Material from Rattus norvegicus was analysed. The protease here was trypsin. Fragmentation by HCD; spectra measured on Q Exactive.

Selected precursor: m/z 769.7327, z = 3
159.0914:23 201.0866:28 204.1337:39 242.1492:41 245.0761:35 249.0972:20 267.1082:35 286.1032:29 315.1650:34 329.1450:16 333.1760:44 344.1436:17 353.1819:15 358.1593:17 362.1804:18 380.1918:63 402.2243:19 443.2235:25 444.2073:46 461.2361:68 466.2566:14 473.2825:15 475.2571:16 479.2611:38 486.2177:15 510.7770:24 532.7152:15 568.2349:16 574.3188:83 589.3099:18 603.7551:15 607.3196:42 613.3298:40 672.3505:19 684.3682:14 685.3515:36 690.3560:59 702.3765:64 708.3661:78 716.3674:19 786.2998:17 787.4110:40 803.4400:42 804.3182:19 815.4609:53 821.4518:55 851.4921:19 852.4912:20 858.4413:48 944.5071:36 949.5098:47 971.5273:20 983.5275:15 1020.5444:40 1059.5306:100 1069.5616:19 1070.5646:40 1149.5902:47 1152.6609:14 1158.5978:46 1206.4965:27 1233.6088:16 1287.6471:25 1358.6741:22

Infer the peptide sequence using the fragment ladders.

Precursor record: m/z 769.7327 | charge 3+ | neutral mass 2306.176 Da.

The y ions, taken from the C-terminus, build up from water plus a proton (19.018):
y2 204.1337: +185.1159 = a mass that would fit G + K
y3 333.1760: +129.0423 = E
y4 461.2361: +128.0601 = Q
y5 574.3188: +113.0827 = L/I
y6 702.3765: +128.0577 = Q
y7 815.4609: +113.0844 = L/I
y8 944.5071: +129.0462 = E
y9 1059.5306: +115.0235 = D
y10 1158.5978: +99.0672 = V
y11 1287.6471: +129.0493 = E
y12 1358.6741: +71.0270 = A
Last y ion to MH+: 948.51 = a gap that this step does not resolve

b ladder, read from the N-terminal end, beginning with a proton (1.007):
b2 267.1082: +266.1009 = a mass that would fit E + H
b3 380.1918: +113.0836 = L/I
b4 479.2611: +99.0693 = V
b5 607.3196: +128.0585 = Q
b6 708.3661: +101.0465 = T
b7 821.4518: +113.0857 = L/I
b8 949.5098: +128.0580 = Q
b9 1020.5444: +71.0346 = A
b10 1149.5902: +129.0458 = E

Putting the steps together: <gap 266.1009>LVQTLQAEVDELQLQE<gap 185.1159>. This is not a full sequence. Read L as L or I.

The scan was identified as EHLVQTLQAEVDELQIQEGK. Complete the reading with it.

EH weighs 266.102, for the gap of 266.1009.
GK weighs 185.116, for the gap of 185.1159.
Whole peptide: calculated 2306.175 Da, measured 2306.176.

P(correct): 0.99
Labelled peaks: 201.0866 internal AE, 204.1337 y2, 242.1492 internal LQ, 245.0761 internal DE, 249.0972 b2-18, 267.1082 b2, 315.1650 y3-18, 329.1450 internal QAE, 333.1760 y3, 344.1436 internal EVD, 358.1593 internal DEL, 362.1804 b3-18, 380.1918 b3, 402.2243 b7-18^2+, 443.2235 y4-18, 444.2073 y4-17, 461.2361 y4, 466.2566 b8-18^2+, 475.2571 b8^2+, 479.2611 b4, 486.2177 internal DELQ, 510.7770 b9^2+, 574.3188 y5, 589.3099 b5-18, 607.3196 b5, 684.3682 y6-18, 685.3515 y6-17, 690.3560 b6-18, 702.3765 y6, 708.3661 b6, 803.4400 b7-18, 815.4609 y7, 821.4518 b7, 944.5071 y8, 949.5098 b8, 1020.5444 b9, 1059.5306 y9, 1149.5902 b10, 1158.5978 y10, 1287.6471 y11, 1358.6741 y12